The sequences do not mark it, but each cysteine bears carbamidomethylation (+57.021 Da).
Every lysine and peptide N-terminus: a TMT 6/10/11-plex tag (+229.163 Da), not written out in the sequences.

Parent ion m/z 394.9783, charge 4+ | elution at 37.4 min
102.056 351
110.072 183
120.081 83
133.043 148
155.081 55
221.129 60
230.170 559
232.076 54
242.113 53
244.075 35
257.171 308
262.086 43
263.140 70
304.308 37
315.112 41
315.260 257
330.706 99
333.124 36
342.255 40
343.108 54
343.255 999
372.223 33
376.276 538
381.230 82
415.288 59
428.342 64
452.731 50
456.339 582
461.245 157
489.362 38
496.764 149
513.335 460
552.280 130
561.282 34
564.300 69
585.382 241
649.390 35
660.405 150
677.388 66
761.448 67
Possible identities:
1. LLEACTFHK (confidence 99%)
Molecular formula: C66[13C]8H119N15[15N]2O18S
Precursor mass error: -0.5 ppm
Backbone bonds with an ion: 8 of 8
Identified fragments:
ion	m/z
b1	343.26
b2	456.34
whole tag	230.17
y1	376.28
y2	513.34
immonium E	102.06
y2(2+)	257.17
a1	315.26
b3	585.38
immonium H	110.07
y5(2+)	461.25
y3	660.41
y6(2+)	496.76
immonium C(cam)	133.04
y7-18(2+)	552.28
y3(2+)	330.71
immonium F	120.08
y4(2+)	381.23
y4	761.45
a2	428.34
internal AC	232.08
y5-17(2+)	452.73
internal CT	262.09
internal ACT-18	315.11
internal ACT	333.12
internal CT-18	244.08
y7(2+)	561.28
y4-18(2+)	372.22

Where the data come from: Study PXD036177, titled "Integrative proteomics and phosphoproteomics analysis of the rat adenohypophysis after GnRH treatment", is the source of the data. Biological source: Rattus norvegicus. Conditions of this sample: material: adenohypophysis; multiplexed conditions: negative control and GnRH (gonadorelin) treated. The protease used was trypsin. Note that the data were acquired on Q Exactive HF with HCD fragmentation.